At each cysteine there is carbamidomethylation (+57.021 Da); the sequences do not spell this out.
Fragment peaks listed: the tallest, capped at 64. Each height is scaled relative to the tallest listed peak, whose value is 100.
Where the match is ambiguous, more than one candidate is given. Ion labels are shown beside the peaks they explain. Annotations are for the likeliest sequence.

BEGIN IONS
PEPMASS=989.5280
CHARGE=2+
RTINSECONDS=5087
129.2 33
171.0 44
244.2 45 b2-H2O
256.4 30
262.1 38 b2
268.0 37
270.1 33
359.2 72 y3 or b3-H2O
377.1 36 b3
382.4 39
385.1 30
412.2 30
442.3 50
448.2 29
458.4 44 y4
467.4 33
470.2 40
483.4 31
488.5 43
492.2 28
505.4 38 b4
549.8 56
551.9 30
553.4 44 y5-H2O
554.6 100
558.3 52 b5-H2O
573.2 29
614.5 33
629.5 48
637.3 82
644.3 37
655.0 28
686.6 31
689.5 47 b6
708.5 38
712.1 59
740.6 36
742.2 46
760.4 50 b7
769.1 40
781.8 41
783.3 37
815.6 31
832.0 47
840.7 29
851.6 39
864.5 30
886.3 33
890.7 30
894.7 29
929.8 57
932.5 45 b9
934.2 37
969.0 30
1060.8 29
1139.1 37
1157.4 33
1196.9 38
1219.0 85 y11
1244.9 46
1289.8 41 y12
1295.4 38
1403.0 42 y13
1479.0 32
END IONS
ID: TCDKALAATEQAFLVALR
Probability: 99%
Formula: C86H144N24O27S
Calculated monoisotopic mass: 1977.0353 Da
Explained intensity: 26%
Bonds covered: 8 of 17
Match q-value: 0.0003
Neutral mass: 1977.041 Da
Stretches of unproven order: T1-C2, A8-T9, E10-L14, V15-R18

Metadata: organism=Methylorubrum extorquens PA1. Experimental condition: strain: PA1; material: bacterial cells. The enzyme used for digestion was trypsin. Tandem mass spectra were obtained on Orbitrap Fusion by means of HCD fragmentation. The fragment scans are low resolution (about ±0.5 m/z).